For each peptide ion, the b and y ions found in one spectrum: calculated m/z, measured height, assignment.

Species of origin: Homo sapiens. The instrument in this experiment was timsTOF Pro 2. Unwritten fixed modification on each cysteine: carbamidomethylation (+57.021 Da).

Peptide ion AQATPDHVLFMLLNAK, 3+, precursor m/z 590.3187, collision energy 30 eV
332.19	74	y3+
445.28	35	y4+
558.36	47	y5+
593.34	44	y10++
689.40	100	y6+
699.38	69	y12++
719.38	16	b13++
836.47	49	y7+
949.55	56	y8+
1048.62	47	y9+
1300.71	14	y11+
1397.76	23	y12+

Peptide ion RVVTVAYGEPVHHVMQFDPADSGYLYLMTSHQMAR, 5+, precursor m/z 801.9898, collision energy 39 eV
321.66	42	y5++
415.70	39	y7++
456.29	32	b4+
481.22	35	y8++
505.26	63	y4+
536.79	39	b10++
555.36	42	b5+
619.29	80	y10++
626.40	100	b6+
642.31	26	y5+
654.86	8	b12++
675.84	39	y11++
723.39	32	b13++
729.35	51	y6+
772.92	27	b14++
785.88	24	y13++
789.46	19	b7+
829.39	29	y14++
830.39	51	y7+
838.44	40	b15++
846.48	17	b8+
902.47	11	b16++
922.43	21	y16++
961.43	7	y8+
970.95	37	y17++
975.53	39	b9+
1028.47	26	y18++
1033.52	50	b18++
1074.52	19	y9+
1082.04	8	b19++
1117.56	8	b20++
1171.65	9	b11+
1237.58	41	y10+
1247.10	19	b23++
1308.71	9	b12+
1350.67	37	y11+
1445.76	32	b13+

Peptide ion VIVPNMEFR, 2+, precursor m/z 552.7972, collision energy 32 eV
213.16	54	b2+
322.19	22	y2+
451.23	18	y3+
582.27	61	y4+
696.31	100	y5+
793.37	92	y6+
892.43	10	y7+
1005.52	23	y8+

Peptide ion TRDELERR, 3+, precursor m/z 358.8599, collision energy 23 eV
287.18	79	y4++
373.18	100	b3+
409.21	53	y6++
460.26	43	y3+
502.23	12	b4+
573.35	12	y4+

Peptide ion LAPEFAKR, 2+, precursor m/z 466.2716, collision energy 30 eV
303.21	5	y2+
374.25	28	y3+
521.32	81	y4+
650.36	100	y5+
747.41	53	y6+
818.45	12	y7+